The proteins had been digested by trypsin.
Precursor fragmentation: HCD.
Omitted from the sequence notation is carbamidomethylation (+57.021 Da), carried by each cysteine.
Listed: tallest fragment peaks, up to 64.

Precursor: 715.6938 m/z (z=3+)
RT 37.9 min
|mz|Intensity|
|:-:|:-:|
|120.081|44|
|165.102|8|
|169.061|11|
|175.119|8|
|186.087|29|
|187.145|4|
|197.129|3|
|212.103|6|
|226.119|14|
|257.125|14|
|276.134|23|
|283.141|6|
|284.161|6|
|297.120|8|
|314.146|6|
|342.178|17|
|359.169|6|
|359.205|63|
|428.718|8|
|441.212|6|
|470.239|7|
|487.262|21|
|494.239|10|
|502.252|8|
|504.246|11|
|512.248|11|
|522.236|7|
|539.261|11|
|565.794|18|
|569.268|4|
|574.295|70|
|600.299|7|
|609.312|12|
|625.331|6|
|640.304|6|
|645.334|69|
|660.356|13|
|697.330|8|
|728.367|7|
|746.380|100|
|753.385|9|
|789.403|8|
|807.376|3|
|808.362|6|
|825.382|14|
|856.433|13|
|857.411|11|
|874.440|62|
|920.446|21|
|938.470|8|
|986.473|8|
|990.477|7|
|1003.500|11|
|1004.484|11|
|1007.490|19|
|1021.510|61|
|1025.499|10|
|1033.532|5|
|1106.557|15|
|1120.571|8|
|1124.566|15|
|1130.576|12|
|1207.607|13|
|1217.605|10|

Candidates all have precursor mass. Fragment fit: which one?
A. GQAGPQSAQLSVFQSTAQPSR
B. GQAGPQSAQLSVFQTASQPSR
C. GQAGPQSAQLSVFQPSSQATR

Option B.

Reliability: 0.99
Labelled peaks: imm F = 120.081, b2-NH3 = 169.061, y1 = 175.119, b2 = 186.087, internal PQ = 226.119, b3 = 257.125, internal FQ = 276.134, internal GPQ = 283.141, b4-NH3 = 297.120, b4 = 314.146, y3-NH3 = 342.178, y3 = 359.205, y8-H2O(2+) = 428.718, y4-NH3 = 470.239, y4 = 487.262, y9-H2O(2+) = 502.252, internal PQSAQ = 512.248, b6-NH3 = 522.236, b6 = 539.261, y5 = 574.295, internal PQSAQL = 625.331, y6 = 645.334, b8 = 697.330, y7-H2O = 728.367, y7 = 746.380, b9-H2O = 807.376, b9-NH3 = 808.362, b9 = 825.382, y8-H2O = 856.433, y8-NH3 = 857.411, y8 = 874.440, b10 = 938.470, y9-H2O = 1003.500, y9-NH3 = 1004.484, b11-H2O = 1007.490, y9 = 1021.510, b11 = 1025.499, b12-H2O = 1106.557, y10 = 1120.571, b12 = 1124.566, y11 = 1207.607